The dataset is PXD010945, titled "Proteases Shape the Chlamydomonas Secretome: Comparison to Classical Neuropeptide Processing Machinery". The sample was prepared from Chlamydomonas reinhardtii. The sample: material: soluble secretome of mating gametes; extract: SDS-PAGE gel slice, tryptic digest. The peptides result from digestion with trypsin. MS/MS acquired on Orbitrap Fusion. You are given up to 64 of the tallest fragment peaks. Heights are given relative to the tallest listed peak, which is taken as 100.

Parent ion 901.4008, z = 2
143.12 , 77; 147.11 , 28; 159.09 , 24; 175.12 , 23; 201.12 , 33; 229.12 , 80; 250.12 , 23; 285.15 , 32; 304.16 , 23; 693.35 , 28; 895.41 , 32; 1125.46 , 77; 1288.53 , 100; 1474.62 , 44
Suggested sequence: EVVWYDDSDFLEER [0.99]
Modified residues: none
Chemical formula: C81H112N18O29
Calculated monoisotopic mass: 1800.7843 Da
Mass error: +1.5 ppm
Explained intensity: 74%
Bond coverage: 8 of 13
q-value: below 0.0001
From protein: Uncharacterized protein (CHLRE_09g396800v5, A0A2K3DD56)
Location: 227-240
Taxon: Chlamydomonas reinhardtii
Precursor neutral mass: 1800.787 Da
Fragment matches:
175.12	y1
304.16	y2
693.35	y5
895.41	y7
1125.46	y9
1288.53	y10
1474.62	y11
229.12	b2
201.12	a2
159.09	immonium W